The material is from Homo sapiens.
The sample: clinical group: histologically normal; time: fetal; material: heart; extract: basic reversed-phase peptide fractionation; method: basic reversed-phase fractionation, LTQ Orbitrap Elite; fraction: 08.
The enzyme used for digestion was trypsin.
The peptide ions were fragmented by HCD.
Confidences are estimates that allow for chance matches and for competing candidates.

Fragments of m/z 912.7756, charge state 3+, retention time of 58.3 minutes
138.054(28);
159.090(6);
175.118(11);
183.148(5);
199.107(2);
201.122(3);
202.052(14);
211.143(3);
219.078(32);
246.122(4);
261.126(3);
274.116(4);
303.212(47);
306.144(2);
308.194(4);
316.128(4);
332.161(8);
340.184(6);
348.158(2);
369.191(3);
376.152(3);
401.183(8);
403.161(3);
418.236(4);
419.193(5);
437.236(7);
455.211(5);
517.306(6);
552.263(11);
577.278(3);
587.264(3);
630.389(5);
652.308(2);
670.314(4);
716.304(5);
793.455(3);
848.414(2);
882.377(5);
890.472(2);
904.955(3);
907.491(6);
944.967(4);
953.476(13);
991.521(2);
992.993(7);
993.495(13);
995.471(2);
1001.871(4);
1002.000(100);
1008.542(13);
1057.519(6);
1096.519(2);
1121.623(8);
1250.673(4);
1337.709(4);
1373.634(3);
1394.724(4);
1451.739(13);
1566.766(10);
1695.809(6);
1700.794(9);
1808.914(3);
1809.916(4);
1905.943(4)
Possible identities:
  AM(ox)LSWEPPLEDGGSEITNYIVDKR	99%
Modified residues: oxidation on M2
Formula: C120H186N30O41S
Share of listed intensity explained: 83%
From protein: Titin (TTN, Q8WZ42)
Location: 20332-20355
Taxon: Homo sapiens
Observed mass: 2735.305 Da
Stretches of unproven order: A1-M2, W5-E6
Interpreted peaks: {"y1": 175.118, "y2": 303.212, "y3": 418.236, "y4": 517.306, "y5": 630.389, "y6": 793.455, "y7": 907.491, "y8": 1008.542, "y9": 1121.623, "y10": 1250.673, "y11": 1337.709, "y12": 1394.724, "y13": 1451.739, "y14": 1566.766, "y15": 1695.809, "y15 2+": 848.414, "y16 2+": 904.955, "y17": 1905.943, "y17 2+": 953.476, "y18 2+": 1002.000, "b2": 219.078, "b3": 332.161, "b4": 419.193, "y7-NH3": 890.472, "y8-NH3": 991.521, "y17-NH3 2+": 944.967, "y18-H2O 2+": 992.993, "y18-NH3 2+": 993.495, "y19-H2O 2+": 1057.519, "b4-H2O": 401.183, "b5-H2O": 587.264, "b6-CH4SO": 670.314, "b6-H2O": 716.304, "int PL-CO": 183.148, "int LS": 201.122, "int PL": 211.143, "int SW-CO": 246.122, "int M(ox)L": 261.126, "int SW": 274.116, "int PPL": 308.194, "int WE": 316.128, "int PLE": 340.184, "int M(ox)LS": 348.158, "int SWE": 403.161, "int EPPL": 437.236, "int PLED": 455.211, "int PPLED": 552.263, "imm(W)": 159.090}